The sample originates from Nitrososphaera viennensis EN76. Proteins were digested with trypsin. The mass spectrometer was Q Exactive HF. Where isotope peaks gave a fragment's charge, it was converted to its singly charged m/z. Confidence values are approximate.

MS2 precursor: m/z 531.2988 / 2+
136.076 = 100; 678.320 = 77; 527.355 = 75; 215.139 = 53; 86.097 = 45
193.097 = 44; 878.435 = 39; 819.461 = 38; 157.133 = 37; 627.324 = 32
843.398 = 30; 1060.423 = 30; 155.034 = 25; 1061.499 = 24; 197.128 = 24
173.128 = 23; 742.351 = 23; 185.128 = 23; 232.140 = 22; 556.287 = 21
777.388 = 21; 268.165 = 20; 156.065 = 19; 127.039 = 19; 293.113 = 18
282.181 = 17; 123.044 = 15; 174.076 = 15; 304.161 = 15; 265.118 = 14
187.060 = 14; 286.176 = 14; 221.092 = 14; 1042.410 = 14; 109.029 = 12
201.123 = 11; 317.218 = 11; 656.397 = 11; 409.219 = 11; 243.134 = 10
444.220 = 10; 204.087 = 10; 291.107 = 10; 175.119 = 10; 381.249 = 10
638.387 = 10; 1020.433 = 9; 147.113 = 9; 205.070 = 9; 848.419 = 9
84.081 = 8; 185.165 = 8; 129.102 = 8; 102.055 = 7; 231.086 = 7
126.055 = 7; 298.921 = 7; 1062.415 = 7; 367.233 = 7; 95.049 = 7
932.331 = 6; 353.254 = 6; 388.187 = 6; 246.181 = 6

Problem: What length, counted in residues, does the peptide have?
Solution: 9 residues long.

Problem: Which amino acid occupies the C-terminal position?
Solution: K = lysine.

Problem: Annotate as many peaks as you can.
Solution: 147.113 is y1 +K, 246.181 is y2 +V, 317.218 is y3 +A, 527.355 is y5 +PL, 656.397 is y6 +E, 819.461 is y7 +Y, 243.134 is b2 +EI, 129.102 is y1-H2O, 638.387 is y6-H2O, 388.187 is b3-H2O, 102.055 is a1, 215.139 is a2, 282.181 is int. PLA, 381.249 is int. PLAV, 84.081 is imm(K-NH3), 86.097 is imm(L/I), 136.076 is imm(Y)

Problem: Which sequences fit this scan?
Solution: EIYEPLAVK
Posterior probability: 0.99

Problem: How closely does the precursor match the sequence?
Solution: Theory gives m/z 531.2975; the error is then +2.4 ppm.

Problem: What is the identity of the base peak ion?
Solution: m/z 136.076 is assigned as imm(Y), that is, the immonium ion of tyrosine.